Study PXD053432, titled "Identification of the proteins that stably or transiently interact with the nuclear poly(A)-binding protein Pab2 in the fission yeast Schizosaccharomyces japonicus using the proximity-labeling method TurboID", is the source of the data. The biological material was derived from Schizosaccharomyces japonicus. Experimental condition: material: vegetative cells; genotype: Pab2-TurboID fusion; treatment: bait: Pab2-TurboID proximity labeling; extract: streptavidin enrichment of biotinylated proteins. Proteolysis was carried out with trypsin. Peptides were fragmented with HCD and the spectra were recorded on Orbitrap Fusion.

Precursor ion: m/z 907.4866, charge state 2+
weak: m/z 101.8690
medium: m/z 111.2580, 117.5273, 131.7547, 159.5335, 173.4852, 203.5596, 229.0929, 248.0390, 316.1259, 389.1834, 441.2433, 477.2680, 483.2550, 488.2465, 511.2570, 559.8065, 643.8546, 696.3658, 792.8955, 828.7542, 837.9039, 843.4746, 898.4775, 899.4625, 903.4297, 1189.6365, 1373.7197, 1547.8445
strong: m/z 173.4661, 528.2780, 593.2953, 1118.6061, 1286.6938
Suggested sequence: LVNNSPAPSTASVVSGSVK
Certainty: 0.90
Chemical formula: C77H132N22O28 | Mass error: +0.3 ppm | Intensity explained: 63% | Backbone bonds with an ion: 5 of 18 | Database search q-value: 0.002 | Observed mass: 1812.959 Da | Residues whose order the peaks leave open: L1-N4, P8-V14, S15-K19
Peak annotations: [(229.0929, "internal-NN"), (316.1259, "internal-NNS"), (441.2433, "b4+"), (477.2680, "y5+"), (511.2570, "b5-NH3+"), (528.2780, "b5+"), (559.8065, "y12++"), (643.8546, "y14++"), (696.3658, "b7+"), (792.8955, "y17-NH3++"), (898.4775, "precursor-H2O++"), (1118.6061, "y12+"), (1189.6365, "y13+"), (1286.6938, "y14+"), (1373.7197, "y15+")]